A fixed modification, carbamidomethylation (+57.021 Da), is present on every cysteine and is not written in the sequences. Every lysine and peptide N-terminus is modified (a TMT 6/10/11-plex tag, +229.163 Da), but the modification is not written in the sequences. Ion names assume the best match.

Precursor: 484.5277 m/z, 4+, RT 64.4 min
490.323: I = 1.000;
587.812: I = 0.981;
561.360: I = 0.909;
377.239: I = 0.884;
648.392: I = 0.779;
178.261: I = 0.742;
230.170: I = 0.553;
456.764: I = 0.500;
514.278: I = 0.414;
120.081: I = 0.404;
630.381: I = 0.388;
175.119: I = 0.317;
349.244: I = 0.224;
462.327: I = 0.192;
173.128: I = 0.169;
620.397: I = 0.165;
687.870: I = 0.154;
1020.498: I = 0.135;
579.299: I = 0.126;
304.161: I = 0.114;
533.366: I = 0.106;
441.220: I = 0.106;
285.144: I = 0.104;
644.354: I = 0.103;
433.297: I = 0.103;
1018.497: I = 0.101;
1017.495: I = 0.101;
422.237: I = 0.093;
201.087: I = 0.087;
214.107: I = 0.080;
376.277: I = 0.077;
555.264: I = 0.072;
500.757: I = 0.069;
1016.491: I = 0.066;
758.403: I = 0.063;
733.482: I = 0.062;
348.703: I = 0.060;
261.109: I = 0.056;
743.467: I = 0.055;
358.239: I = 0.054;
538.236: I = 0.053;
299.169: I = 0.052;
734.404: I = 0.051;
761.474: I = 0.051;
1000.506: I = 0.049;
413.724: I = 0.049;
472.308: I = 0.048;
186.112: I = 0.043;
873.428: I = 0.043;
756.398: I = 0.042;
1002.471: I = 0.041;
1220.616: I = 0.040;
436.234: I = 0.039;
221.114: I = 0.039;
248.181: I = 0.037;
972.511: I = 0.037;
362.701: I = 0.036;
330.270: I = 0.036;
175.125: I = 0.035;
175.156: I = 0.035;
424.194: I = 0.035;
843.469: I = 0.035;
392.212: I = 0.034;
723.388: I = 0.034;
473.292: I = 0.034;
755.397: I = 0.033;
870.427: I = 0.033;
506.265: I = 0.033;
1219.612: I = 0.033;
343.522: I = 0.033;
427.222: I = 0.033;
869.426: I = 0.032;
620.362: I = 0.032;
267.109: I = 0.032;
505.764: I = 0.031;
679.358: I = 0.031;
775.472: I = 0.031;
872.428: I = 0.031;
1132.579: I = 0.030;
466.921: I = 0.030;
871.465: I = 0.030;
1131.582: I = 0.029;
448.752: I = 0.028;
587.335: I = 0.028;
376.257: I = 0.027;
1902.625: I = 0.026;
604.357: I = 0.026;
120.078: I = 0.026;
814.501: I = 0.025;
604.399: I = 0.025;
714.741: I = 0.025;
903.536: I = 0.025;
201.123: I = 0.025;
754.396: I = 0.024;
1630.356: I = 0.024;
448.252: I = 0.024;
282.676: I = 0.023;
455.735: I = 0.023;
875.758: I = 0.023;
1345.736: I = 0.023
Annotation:
Imm-F: 120.081
int SI-CO: 173.128
y1: 175.119
int SI: 201.123
y3^2: 221.114
cleaved tag: 230.170
int HE: 267.109
y2: 304.161
a1: 349.244
b1: 377.239
y7^3: 392.212
y3-NH3: 424.194
y3: 441.220
y5-NH3^2: 448.252
y5^2: 456.764
a2: 462.327
b2-H2O: 472.308
int DK: 473.292
b2: 490.323
y6-NH3^2: 505.764
y6-NH3^2 M+1: 506.265
y6^2: 514.278
a3: 533.366
y4-NH3: 538.236
y4: 555.264
b3: 561.360
y7-NH3^2: 579.299
int DKN: 587.335
y7^2: 587.812
int FDK: 620.362
a4: 620.397
b4-H2O: 630.381
y8^2: 644.354
b4: 648.392
y9-NH3^2: 679.358
y9^2: 687.870
y10^2: 723.388
a5: 733.482
int FDKN: 734.404
b5-H2O: 743.467
b5: 761.474
Sequence: FLASIFDKNHER, 99%
Theoretical neutral mass: 1934.0780 Da
Precursor mass error: +1.9 ppm
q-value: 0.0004
Measured neutral mass: 1934.082 Da

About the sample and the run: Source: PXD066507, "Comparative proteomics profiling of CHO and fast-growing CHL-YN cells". Sampled organism(s): Cricetulus griseus. The study compares the proteomes of antibody-producing Chinese hamster lung (CHL-YN) cells, antibody-producing CHO-K1 cells and Chinese hamster lung tissue. The aim is to find which features of the fast-growing CHL-YN host come from the tissue and which are unique to the cell line. Biological triplicates of each group were TMT10plex-labelled, pooled and fractionated into 24 fractions, so each run holds all groups. Sample conditions: tmt channels: CHO-K1-IgG cells, CHL-YN-IgG cells, lung tissue (triplicates); fraction: 23. The peptides come from proteins digested with trypsin. The fragmentation method was HCD, and the measurements were made on Orbitrap Fusion Lumos.